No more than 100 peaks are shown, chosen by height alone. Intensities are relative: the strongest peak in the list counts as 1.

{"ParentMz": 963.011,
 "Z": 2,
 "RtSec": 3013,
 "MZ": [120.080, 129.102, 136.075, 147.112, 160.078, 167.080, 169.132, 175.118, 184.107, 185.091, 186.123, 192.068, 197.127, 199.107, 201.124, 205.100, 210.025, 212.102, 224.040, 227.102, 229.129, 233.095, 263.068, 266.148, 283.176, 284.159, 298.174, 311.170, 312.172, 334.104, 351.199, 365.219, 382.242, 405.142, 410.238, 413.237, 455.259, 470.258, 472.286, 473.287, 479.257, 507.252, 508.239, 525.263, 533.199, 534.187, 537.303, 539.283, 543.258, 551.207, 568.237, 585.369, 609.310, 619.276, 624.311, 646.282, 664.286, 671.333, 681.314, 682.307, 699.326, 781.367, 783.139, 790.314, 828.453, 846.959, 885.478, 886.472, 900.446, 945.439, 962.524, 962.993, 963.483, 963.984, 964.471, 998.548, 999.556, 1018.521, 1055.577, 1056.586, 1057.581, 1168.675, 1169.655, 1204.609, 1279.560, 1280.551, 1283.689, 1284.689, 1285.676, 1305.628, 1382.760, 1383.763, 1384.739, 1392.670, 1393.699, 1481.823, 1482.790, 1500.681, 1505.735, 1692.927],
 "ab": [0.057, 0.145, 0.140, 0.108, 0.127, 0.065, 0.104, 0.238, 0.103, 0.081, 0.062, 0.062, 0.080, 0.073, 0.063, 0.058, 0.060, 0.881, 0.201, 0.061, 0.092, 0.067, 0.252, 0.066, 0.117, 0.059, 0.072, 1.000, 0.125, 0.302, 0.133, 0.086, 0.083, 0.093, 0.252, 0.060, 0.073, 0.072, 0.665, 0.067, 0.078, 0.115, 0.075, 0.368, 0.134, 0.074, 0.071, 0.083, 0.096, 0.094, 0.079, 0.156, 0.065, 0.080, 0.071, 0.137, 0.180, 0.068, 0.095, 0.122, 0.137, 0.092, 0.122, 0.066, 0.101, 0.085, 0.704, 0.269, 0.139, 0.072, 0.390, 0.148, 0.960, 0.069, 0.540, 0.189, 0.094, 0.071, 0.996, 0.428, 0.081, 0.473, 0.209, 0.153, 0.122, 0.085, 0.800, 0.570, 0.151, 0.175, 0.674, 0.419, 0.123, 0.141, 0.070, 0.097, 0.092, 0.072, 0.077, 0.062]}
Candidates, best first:
1. MTPNVVDLGIGNELPTVR [99%]
Calculated monoisotopic mass: 1924.0088 Da
Bond coverage: 12 of 17
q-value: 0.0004
Observed mass: 1924.007 Da
Order not shown by the fragments: M1-T2, P3-N4, N12-E13, P15-V17
Annotated peaks: 175.118 y1, 205.100 a2, 233.095 b2, 298.174 internal PTV, 311.170 internal PNV, 312.172 internal PNV isotope, 410.238 internal PNVV, 455.259 y4-NH3, 472.286 y4, 473.287 y4 isotope, 525.263 internal PNVVD, 543.258 b5, 585.369 y5, 624.311 b6-H2O, 828.453 y7, 846.959 y16^2, 885.478 y8, 998.548 y9, 999.556 y9 isotope, 1055.577 y10, 1056.586 y10 isotope, 1057.581 y10 2nd isotope, 1168.675 y11, 1283.689 y12, 1284.689 y12 isotope, 1382.760 y13, 1383.763 y13 isotope, 1481.823 y14, 1692.927 y16
Likely also present: M[Oxidation]DAAQLTEEGYYSVFGK, charge 2, m/z 962.93; its peaks: 147.112 y1, 263.068 b2, 334.104 b3, 351.199 y3, 405.142 b4, 533.199 b5, 537.303 y5, 646.282 b6, 1392.670 y12

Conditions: The peptides come from proteins digested with trypsin. Source instrument: Q Exactive HF.